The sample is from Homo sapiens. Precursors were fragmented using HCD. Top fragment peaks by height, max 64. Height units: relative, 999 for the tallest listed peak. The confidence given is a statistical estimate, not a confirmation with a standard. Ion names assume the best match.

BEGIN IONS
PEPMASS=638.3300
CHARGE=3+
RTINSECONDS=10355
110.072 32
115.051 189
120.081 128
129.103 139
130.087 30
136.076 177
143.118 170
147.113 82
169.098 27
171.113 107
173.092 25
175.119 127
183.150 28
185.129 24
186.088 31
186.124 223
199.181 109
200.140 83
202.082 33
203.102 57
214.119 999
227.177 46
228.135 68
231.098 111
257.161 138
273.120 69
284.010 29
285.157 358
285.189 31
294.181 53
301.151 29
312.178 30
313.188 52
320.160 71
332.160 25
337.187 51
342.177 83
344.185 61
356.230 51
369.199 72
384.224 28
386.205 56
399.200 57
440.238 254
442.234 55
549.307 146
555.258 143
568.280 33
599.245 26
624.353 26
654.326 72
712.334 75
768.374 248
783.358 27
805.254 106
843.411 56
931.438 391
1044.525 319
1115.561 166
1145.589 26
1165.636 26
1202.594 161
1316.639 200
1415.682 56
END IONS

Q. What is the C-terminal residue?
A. Arginine, i.e. R.

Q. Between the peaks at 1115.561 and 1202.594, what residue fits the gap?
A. The interval measures 87.033 and matches serine (S), residue mass 87.032.

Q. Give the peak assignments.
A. y1 = 175.12, y2 = 312.18, y3 = 369.20, y4 = 440.24, y5 = 555.26, y6 = 654.33, y7 = 768.37, y8 = 931.44, y9 = 1044.53, y10 = 1115.56, y11 = 1202.59, y12 = 1316.64, y13 = 1415.68, b1 = 115.05, b2 = 214.12, b3 = 285.16, b4 = 342.18, b5 = 399.20, b12 = 1145.59, a2 = 186.12, a3 = 257.16, internal VA-28 = 143.12, internal VA = 171.11, internal AL = 185.13, internal AGG = 186.09, internal NS = 202.08, internal VAG = 228.14, internal NSA = 273.12, internal VNS = 301.15, internal VVN = 313.19, internal NSAL = 386.21, immonium H = 110.07, immonium Y = 136.08

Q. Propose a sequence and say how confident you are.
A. [+43.0058]-AVAGGVVNSALYNVDAGHR (0.90)

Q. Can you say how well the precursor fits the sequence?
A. Compared with the calculated m/z (638.3257), the error amounts to +6.8 ppm.

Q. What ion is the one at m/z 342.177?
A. At m/z 342.177 the ion is b4, which denotes the first 4 residues (AVAG), charge 1+.